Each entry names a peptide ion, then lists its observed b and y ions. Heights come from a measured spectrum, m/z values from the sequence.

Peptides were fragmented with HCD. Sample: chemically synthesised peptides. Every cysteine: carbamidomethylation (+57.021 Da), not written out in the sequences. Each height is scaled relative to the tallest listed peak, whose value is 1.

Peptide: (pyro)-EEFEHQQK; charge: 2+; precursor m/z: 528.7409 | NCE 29
• 147.113[1.00] y1
• 241.082[0.23] b2
• 270.648[0.10] y4++
• 275.171[0.26] y2
• 335.169[0.16] y5++
• 388.150[0.36] b3
• 403.230[0.45] y3
• 408.704[0.76] y6++
• 540.289[0.96] y4
• 654.252[0.58] b5
• 669.331[0.35] y5
• 782.310[0.60] b6
• 816.400[0.15] y6
• 910.369[0.53] b7

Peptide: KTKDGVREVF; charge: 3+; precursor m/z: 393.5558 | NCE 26
• 166.086[1.00] y1
• 230.150[0.06] b2
• 237.140[0.03] b4++
• 265.155[0.04] y2
• 393.235[0.06] b7++
• 457.756[0.25] b8++
• 473.272[0.03] b4
• 507.291[0.91] b9++
• 525.783[0.49] y9++
• 550.298[0.16] y4
• 649.367[0.03] y5
• 706.388[0.08] y6
• 821.415[0.14] y7
• 914.505[0.02] b8

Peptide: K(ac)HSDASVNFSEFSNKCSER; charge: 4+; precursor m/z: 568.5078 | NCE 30
• 175.119[0.09] y1
• 291.138[0.04] b5++
• 308.172[0.23] b2
• 334.654[0.09] b6++
• 384.188[0.03] b7++
• 391.194[0.08] y3
• 440.701[0.16] y7++
• 441.209[0.03] b8++
• 510.231[0.12] b4
• 514.235[0.35] y8++
• 514.743[0.20] b9++
• 551.224[0.19] y4
• 564.255[0.03] y14+++
• 578.756[0.25] y9++
• 581.268[0.27] b5
• 622.272[0.92] y10++
• 622.781[0.58] b11++
• 668.300[0.79] b6
• 679.319[0.11] y5
• 695.806[0.65] y11++
• 696.315[0.39] b12++
• 752.828[1.00] y12++
• 767.368[0.26] b7
• 793.362[0.07] y6
• 802.362[0.08] y13++
• 880.394[0.20] y7
• 881.411[0.33] b8
• 1027.463[0.12] y8
• 1028.480[0.03] b9
• 1156.505[0.04] y9
• 1243.537[0.08] y10
• 1244.554[0.03] b11

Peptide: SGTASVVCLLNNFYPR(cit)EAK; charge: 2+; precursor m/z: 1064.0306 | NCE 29
• 147.113[0.05] y1
• 218.150[0.12] y2
• 246.108[0.06] b3
• 317.146[0.08] b4
• 347.193[0.14] y3
• 404.178[0.05] b5
• 503.246[0.14] b6
• 601.330[1.00] y5
• 762.345[0.08] b8
• 764.394[0.23] y6
• 875.429[0.05] b9
• 911.462[0.08] y7
• 988.513[0.06] b10
• 1025.505[0.14] y8
• 1139.548[0.23] y9
• 1216.599[0.03] b12
• 1252.632[0.14] y10
• 1363.667[0.02] b13
• 1365.716[0.08] y11
• 1525.747[0.12] y12
• 1526.731[0.16] b14
• 1624.815[0.10] y13

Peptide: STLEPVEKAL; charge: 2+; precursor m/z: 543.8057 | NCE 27
• 132.102[0.05] y1
• 189.087[0.16] b2
• 203.139[0.04] y2
• 302.171[0.11] b3
• 328.703[0.16] y6++
• 331.234[0.05] y3
• 431.214[0.20] b4
• 442.740[0.03] b8++
• 449.766[0.02] y8++
• 460.277[0.08] y4
• 478.258[0.04] b9++
• 500.290[0.09] y9++
• 656.398[1.00] y6
• 756.377[0.02] b7
• 785.440[0.21] y7
• 898.524[0.14] y8
• 955.509[0.08] b9

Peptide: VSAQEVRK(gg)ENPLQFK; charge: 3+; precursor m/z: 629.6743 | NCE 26
• 147.113[0.05] y1
• 187.108[0.15] b2
• 294.181[0.06] y2
• 316.692[0.04] y5++
• 386.203[0.02] b4
• 422.240[0.03] y3
• 515.246[0.04] b5
• 571.302[0.04] b9++
• 628.323[0.05] b10++
• 632.377[0.12] y5
• 637.354[0.10] y9++
• 686.888[0.16] y10++
• 746.420[0.09] y6
• 751.410[0.26] y11++
• 770.416[0.02] b7
• 797.421[0.03] b13++
• 815.439[0.36] y12++
• 850.958[0.83] y13++
• 894.474[1.00] y14++

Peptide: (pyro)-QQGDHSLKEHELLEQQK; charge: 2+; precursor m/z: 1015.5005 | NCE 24
• 275.171[0.05] y2
• 403.230[0.10] y3
• 532.273[0.13] y4
• 549.205[0.07] b5
• 636.237[0.05] b6
• 645.357[0.09] y5
• 749.321[0.07] b7
• 749.868[0.03] b13++
• 758.441[0.07] y6
• 809.931[1.00] y13++
• 814.389[0.03] b14++
• 877.416[0.09] b8
• 878.418[0.14] b15++
• 887.483[0.06] y7
• 895.955[0.04] y15++
• 942.448[0.45] b16++
• 1024.542[0.13] y8
• 1143.518[0.05] b10
• 1153.585[0.08] y9
• 1272.560[0.05] b11
• 1281.680[0.08] y10
• 1385.644[0.07] b12
• 1394.764[0.03] y11
• 1481.796[0.03] y12
• 1498.729[0.10] b13
• 1627.771[0.08] b14
• 1755.830[0.02] b15

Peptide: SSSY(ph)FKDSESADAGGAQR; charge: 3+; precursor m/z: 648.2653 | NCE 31
• 175.071[0.19] b2
• 175.119[0.08] y1
• 262.103[0.02] b3
• 280.151[0.03] y6++
• 303.178[0.02] y2
• 374.215[0.03] y3
• 431.236[0.25] y4
• 488.258[1.00] y5
• 505.133[0.03] b4
• 556.203[0.02] b9++
• 559.295[0.66] y6
• 599.719[0.02] b10++
• 646.297[0.06] y13++
• 674.322[0.66] y7
• 692.751[0.07] b12++
• 719.831[0.10] y14++
• 745.359[0.22] y8
• 832.391[0.27] y9
• 841.346[0.15] y15++
• 884.862[0.42] y16++
• 928.378[0.07] y17++
• 961.433[0.03] y10
• 1048.465[0.09] y11
• 1111.398[0.03] b9
• 1163.492[0.08] y12

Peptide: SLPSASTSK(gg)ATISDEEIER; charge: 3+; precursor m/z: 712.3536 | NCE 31
• 175.119[0.12] y1
• 201.123[0.18] b2
• 304.162[0.08] y2
• 417.246[0.07] y3
• 495.741[0.02] y8++
• 546.288[0.11] y4
• 675.331[0.19] y5
• 702.852[0.04] y11++
• 746.368[0.05] y12++
• 790.358[0.25] y6
• 796.892[0.05] y13++
• 840.408[0.05] y14++
• 875.926[0.08] y15++
• 877.390[1.00] y7
• 919.442[0.07] y16++
• 967.969[0.47] y17++
• 990.474[0.35] y8
• 1091.521[0.31] y9
• 1162.559[0.24] y10
• 1491.729[0.02] y12

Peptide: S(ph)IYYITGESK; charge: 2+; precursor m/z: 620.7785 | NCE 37
• 147.113[0.24] y1
• 234.145[0.61] y2
• 281.090[0.15] b2
• 363.187[0.06] y3
• 420.209[0.48] y4
• 444.153[0.08] b3
• 521.257[1.00] y5
• 634.341[0.72] y6
• 797.404[0.75] y7
• 960.467[0.38] y8